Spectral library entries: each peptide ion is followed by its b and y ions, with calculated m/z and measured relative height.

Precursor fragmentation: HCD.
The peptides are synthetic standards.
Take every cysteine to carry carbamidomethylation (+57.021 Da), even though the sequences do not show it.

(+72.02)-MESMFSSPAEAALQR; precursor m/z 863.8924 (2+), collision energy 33
175.119 <43> = y(1)
303.178 <10> = y(2)
416.262 <8> = y(3)
487.299 <9> = y(4)
558.336 <28> = y(5)
855.468 <100> = y(8)
942.500 <61> = y(9)
1029.532 <82> = y(10)
1176.601 <63> = y(11)

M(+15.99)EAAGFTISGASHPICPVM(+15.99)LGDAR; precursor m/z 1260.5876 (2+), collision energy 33
175.119 <40> = y(1)
246.156 <100> = y(2)
277.085 <29> = b(2)
348.122 <31> = b(3)
531.289 <14> = y(5)
874.445 <19> = y(8)

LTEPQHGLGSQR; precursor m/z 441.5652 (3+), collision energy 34
175.119 <12> = y(1)
215.139 <11> = b(2)
303.178 <3> = y(2)
377.701 <51> = y(7)^2+
390.210 <5> = y(3)
441.731 <4> = y(8)^2+
447.231 <37> = y(4)
490.257 <63> = y(9)^2+
554.778 <2> = y(10)^2+
560.315 <18> = y(5)
574.788 <1> = b(11)^2+
605.302 <6> = y(11)^2+
617.337 <100> = y(6)
754.395 <78> = y(7)
763.373 <1> = b(7)
882.454 <15> = y(8)
979.507 <25> = y(9)

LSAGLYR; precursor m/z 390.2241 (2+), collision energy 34
175.119 <28> = y(1)
201.123 <19> = b(2)
272.160 <10> = b(3)
329.182 <4> = b(4)
338.182 <3> = y(2)
451.266 <3> = y(3)
508.288 <100> = y(4)
579.325 <3> = y(5)

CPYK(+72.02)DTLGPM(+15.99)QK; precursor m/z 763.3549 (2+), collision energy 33
147.113 <33> = y(1)
275.171 <22> = y(2)
422.207 <9> = y(3)
519.260 <54> = y(4)
553.282 <3> = y(9)^2+
576.281 <100> = y(5)
634.813 <4> = y(10)^2+
683.340 <29> = y(11)^2+
689.365 <30> = y(6)
790.413 <41> = y(7)
905.440 <78> = y(8)
1007.450 <9> = b(8)
1105.556 <48> = y(9)
1268.619 <28> = y(10)
1365.672 <6> = y(11)

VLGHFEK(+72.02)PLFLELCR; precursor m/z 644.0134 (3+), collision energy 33
175.119 <47> = y(1)
213.160 <14> = b(2)
407.240 <17> = b(4)
442.237 <31> = b(7)^2+
490.764 <43> = b(8)^2+
547.306 <11> = b(9)^2+
554.309 <14> = b(5)
683.351 <41> = b(6)
883.467 <100> = b(7)
1093.604 <30> = b(9)